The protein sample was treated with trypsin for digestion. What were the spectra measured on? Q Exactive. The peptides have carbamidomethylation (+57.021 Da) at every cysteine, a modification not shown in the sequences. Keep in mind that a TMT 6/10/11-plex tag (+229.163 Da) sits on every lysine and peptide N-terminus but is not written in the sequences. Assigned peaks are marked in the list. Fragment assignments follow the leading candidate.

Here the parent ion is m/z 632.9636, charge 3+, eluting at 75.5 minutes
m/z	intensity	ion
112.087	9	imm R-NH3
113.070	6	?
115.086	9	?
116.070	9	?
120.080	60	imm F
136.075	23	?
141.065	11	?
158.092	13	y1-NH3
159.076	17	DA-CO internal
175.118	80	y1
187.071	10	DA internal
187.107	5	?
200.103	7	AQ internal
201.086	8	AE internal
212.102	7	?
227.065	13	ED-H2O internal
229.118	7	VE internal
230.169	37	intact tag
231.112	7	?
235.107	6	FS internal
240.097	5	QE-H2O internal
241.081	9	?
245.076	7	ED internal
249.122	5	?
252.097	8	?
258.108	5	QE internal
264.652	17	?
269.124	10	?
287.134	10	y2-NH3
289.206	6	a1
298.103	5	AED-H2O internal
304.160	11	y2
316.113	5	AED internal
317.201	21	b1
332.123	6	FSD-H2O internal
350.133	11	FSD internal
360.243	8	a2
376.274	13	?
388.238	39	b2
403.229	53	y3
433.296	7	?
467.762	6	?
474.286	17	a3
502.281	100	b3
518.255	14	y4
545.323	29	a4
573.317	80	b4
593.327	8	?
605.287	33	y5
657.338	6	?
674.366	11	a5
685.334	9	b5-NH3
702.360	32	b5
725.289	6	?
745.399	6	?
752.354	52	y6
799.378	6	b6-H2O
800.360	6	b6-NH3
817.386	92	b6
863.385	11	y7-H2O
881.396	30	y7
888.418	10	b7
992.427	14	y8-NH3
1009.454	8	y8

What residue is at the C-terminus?
It is arginine (R).

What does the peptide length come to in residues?
The peptide has 15 residues.

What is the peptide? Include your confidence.
SANAEDAQEFSDVER [0.99]